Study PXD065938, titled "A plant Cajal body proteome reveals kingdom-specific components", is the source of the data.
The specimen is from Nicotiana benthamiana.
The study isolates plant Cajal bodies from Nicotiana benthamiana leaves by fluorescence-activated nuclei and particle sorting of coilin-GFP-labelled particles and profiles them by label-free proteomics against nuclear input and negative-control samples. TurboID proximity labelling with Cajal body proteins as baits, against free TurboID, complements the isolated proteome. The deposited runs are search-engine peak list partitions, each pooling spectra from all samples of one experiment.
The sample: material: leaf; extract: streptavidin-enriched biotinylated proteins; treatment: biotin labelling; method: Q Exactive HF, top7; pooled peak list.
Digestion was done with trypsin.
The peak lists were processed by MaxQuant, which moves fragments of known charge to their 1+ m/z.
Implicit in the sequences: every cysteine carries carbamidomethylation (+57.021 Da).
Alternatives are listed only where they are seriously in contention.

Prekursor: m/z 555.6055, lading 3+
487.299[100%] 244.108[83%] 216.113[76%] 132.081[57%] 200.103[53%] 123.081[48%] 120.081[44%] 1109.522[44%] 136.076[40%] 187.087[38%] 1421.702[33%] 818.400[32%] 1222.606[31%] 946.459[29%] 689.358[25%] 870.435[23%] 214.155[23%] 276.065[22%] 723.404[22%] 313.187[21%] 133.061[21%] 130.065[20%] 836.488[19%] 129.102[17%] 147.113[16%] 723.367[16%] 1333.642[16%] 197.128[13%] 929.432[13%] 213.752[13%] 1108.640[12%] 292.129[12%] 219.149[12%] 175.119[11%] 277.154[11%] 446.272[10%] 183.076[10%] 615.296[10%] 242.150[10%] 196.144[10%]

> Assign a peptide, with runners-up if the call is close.
GWAQLYQESDPSRK (confidence 0.99)

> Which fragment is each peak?
129.10 is y1-18, 136.08 is Y immonium, 147.11 is y1, 200.10 is int AQ, 214.16 is int QL-28, 216.11 is a2, 242.15 is int QL, 244.11 is b2, 277.15 is int LY, 292.13 is int YQ, 313.19 is int AQL, 487.30 is y4, 689.36 is y6, 818.40 is y7, 929.43 is y8-17, 946.46 is y8, 1109.52 is y9, 1222.61 is y10, 1333.64 is y11-17, 1421.70 is y12

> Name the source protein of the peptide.
Methylenetetrahydrofolate reductase (LOC107832493, A0A1S4DQY5, Nicotiana tabacum), residues 550 to 563.

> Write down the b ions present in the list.
b2.

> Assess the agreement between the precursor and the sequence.
-0.5 ppm, based on a calculated m/z of 555.6058.